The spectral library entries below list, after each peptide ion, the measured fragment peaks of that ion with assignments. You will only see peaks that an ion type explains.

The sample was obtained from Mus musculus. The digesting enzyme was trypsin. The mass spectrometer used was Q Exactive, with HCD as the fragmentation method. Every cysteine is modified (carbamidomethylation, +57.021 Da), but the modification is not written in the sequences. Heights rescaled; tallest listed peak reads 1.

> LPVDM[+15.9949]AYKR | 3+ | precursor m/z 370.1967
84.081 [0.21] (K-NH3 immonium)
86.097 [1.00] (L/I immonium)
136.075 [0.06] (Y immonium)
175.118 [0.11] (y1)
183.148 [0.02] (a2)
211.143 [0.02] (b2)
310.678 [0.03] (y5-CH4SO^2)
312.154 [0.04] (int PVD)
332.503 [0.09] (y8^3)
342.678 [0.02] (y5^2)
368.191 [0.04] (y6-CH4SO^2)
400.190 [0.06] (y6^2)
417.726 [0.07] (y7-CH4SO^2)
449.725 [0.06] (y7^2)
466.277 [0.02] (y3)
498.251 [0.05] (y8^2)
537.310 [0.04] (y4)
620.352 [0.04] (y5-CH4SO)
735.375 [0.11] (y6-CH4SO)
799.375 [0.07] (y6)
834.441 [0.04] (y7-CH4SO)
898.446 [0.02] (y7)
Est. probability: 99%

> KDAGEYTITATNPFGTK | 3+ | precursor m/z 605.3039
129.065 [0.11] (int AG)
129.102 [0.60] (y1-H2O)
130.086 [0.24] (y1-NH3)
136.075 [0.86] (Y immonium)
145.096 [0.22] (int TA-CO)
147.112 [0.34] (y1)
159.075 [0.15] (int GT)
173.091 [0.15] (int TA)
187.070 [0.12] (int DA)
187.144 [0.13] (int TI-CO)
197.128 [0.13] (int TI-H2O)
212.102 [0.18] (int NP)
215.138 [0.18] (int TI)
216.097 [0.23] (int TN)
258.107 [0.18] (int AGE)
265.117 [0.15] (int YT)
293.112 [0.12] (int EY)
305.181 [0.19] (y3)
374.168 [0.12] (b7-H2O^2)
452.248 [0.11] (y4)
490.238 [0.11] (b9^2)
501.228 [0.25] (b5)
549.303 [1.00] (y5)
663.347 [0.30] (y6)
664.292 [0.35] (b6)
747.330 [0.56] (b7-H2O)
764.391 [0.59] (y7)
765.335 [0.66] (b7)
835.428 [0.41] (y8)
918.464 [0.15] (y9-H2O)
936.478 [0.62] (y9)
Est. probability: 99%